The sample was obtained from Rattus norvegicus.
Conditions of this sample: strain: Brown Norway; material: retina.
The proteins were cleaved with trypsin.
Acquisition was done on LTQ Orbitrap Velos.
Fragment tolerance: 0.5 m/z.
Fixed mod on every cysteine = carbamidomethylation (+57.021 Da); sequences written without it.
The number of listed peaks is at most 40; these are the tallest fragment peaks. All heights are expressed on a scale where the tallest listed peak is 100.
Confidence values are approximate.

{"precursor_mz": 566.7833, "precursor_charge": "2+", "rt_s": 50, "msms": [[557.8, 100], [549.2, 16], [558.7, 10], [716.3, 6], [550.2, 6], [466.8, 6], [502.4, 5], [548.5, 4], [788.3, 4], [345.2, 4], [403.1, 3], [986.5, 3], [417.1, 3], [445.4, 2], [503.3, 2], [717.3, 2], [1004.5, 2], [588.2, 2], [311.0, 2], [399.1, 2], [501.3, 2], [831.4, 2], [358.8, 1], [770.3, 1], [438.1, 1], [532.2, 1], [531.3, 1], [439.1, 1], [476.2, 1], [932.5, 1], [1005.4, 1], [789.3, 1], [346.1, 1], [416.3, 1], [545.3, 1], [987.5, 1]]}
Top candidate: EATDQSRPTK
Estimated confidence: 99%
Mods: none
Elemental formula: C45H77N15O19
Calculated mass: 1131.5520 Da
Error: +0.0 ppm
Backbone bonds with an ion: 5 of 9
Species: Rattus norvegicus
Neutral mass: 1131.552 Da
Order not fixed by the main ion series: T3-D4, S6-R7, P8-K10
Peak assignments: 345.2 = y3 | 417.1 = b4 | 466.8 = y8^2 | 502.4 = y9^2 | 557.8 = precursor-H2O^2 | 588.2 = y5 | 716.3 = y6 | 717.3 = y6 iso1 | 788.3 = b7 | 789.3 = b7 iso1